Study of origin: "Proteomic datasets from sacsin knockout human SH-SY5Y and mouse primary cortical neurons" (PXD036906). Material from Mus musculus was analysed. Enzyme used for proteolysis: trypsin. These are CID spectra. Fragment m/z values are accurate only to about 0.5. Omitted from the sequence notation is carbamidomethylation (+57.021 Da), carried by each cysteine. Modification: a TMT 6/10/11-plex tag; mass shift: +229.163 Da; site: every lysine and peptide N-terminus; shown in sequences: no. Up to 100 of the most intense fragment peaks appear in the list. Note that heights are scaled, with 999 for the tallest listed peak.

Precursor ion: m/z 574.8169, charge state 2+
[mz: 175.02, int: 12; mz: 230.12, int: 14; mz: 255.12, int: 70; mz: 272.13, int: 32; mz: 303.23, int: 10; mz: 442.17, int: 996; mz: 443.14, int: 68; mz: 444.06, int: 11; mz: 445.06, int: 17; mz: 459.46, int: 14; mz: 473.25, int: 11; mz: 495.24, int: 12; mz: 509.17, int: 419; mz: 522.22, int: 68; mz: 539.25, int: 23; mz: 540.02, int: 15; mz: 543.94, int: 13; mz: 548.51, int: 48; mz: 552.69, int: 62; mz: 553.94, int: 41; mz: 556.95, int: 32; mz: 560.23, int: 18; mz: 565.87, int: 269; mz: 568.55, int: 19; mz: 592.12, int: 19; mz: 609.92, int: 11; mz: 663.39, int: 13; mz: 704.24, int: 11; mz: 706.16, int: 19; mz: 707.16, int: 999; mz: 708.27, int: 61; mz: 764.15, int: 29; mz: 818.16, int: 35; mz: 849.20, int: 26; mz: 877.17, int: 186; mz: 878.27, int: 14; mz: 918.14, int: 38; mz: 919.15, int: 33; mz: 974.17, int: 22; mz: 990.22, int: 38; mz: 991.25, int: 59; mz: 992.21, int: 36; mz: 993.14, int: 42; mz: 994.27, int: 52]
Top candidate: TNFDGLPR
Confidence: 0.99
Other possibilities: none close
Modified residues: only the fixed ones
Theoretical neutral mass: 1147.6189 Da
Precursor mass error: +0.3 ppm
Cleavages seen: 6 of 7
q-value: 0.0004
Protein match: FSD1-like protein (Fsd1l, Q8BYN5)
Taxon: Mus musculus
Measured neutral mass: 1147.619 Da
Order not fixed by the main ion series: N2-F3
Ion assignments: 272.13 -> y2, 442.17 -> y4, 556.95 -> y5, 818.16 -> y7, 707.16 -> b4, 764.15 -> b5, 877.17 -> b6, 974.17 -> b7, 539.25 -> y5-H2O, 849.20 -> a6, 565.87 -> precursor-H2O 2+, 443.14 -> y4 iso1, 708.27 -> b4 iso1, 878.27 -> b6 iso1